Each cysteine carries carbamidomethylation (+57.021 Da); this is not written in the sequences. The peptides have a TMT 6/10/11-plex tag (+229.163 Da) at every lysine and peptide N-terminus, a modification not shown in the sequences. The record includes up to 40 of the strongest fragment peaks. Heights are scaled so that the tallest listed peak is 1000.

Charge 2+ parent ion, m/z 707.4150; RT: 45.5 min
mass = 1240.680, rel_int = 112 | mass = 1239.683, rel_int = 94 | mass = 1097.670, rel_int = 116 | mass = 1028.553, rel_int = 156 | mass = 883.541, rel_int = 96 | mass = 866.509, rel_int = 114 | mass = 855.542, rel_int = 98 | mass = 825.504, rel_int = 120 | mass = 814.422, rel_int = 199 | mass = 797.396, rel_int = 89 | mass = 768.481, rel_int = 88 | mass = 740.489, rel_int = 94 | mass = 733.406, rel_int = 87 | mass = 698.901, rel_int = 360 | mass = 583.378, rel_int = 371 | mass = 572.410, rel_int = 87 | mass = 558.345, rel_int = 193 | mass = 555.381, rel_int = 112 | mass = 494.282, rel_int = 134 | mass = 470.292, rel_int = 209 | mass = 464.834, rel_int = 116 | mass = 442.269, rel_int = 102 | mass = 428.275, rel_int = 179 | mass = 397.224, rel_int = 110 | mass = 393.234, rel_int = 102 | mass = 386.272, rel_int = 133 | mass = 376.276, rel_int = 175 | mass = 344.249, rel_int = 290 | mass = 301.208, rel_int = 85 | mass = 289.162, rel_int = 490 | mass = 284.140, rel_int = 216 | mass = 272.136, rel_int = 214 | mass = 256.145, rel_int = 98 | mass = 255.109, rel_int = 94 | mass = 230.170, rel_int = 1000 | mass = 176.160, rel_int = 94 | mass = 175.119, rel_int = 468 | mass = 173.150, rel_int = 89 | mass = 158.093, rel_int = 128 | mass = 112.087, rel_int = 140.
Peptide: RTIPWLENR
Est. probability: 0.99
Other candidates: -
Modified residues: only the fixed ones | Monoisotopic mass: 1412.8091 Da | Precursor mass error: +4.5 ppm | Share of listed intensity explained: 67% | Observed mass: 1412.815 Da | Order not shown by the fragments: T2-I3, P4-W5, L6-E7
Fragment ions:
112.087 → R-NH3 immonium
158.093 → y1-NH3
175.119 → y1
230.170 → whole tag
256.145 → PW-CO internal
272.136 → y2-NH3
284.140 → PW internal
289.162 → y2
386.272 → b1
397.224 → IPW internal
442.269 → b5++
470.292 → b2-NH3
572.410 → a3
583.378 → b3-NH3
698.901 → precursor-NH3++
797.396 → y6-NH3
814.422 → y6
855.542 → a5
866.509 → b5-NH3
883.541 → b5
1028.553 → y8

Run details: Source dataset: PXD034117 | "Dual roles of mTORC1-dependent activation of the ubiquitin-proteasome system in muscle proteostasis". The sample material stems from Mus musculus. Experimental condition: material: skeletal muscle. Proteins were subjected to digestion with trypsin. The instrument in this experiment was Q Exactive HF.